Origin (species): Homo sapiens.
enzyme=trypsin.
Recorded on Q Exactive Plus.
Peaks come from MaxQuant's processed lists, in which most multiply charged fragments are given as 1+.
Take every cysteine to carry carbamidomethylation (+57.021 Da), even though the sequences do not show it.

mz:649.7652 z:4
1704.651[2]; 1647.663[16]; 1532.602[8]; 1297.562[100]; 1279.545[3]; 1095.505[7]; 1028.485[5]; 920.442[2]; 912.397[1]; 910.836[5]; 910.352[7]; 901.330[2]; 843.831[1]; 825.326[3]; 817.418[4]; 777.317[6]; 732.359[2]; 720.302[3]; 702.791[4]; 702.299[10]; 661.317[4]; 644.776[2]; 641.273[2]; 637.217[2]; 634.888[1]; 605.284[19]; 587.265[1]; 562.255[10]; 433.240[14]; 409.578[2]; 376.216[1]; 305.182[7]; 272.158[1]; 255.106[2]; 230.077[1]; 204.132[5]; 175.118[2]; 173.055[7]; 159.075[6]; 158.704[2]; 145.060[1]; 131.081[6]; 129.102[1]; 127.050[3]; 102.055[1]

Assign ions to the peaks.
102.055 -> imm(E), 129.102 -> y(1)-18, 131.081 -> a(2), 159.075 -> b(2), 204.132 -> y(2), 230.077 -> GDG internal, 272.158 -> b(3), 305.182 -> y(3), 376.216 -> y(4), 433.240 -> y(5), 587.265 -> b(10)^2, 605.284 -> y(7), 644.776 -> b(11)^2, 702.299 -> b(12)^2, 720.302 -> y(8), 777.317 -> y(9), 843.831 -> b(15)-18^2, 901.330 -> b(16)-18^2, 910.352 -> b(16)^2, 1532.602 -> b(13), 1647.663 -> b(14), 1704.651 -> b(15)

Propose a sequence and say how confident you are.
- SALEDKERDEDDEDGDGDGDGATGK, confident, 99%

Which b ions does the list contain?
b2, b3, b10, b11, b12, b13, b14, b15 and b16.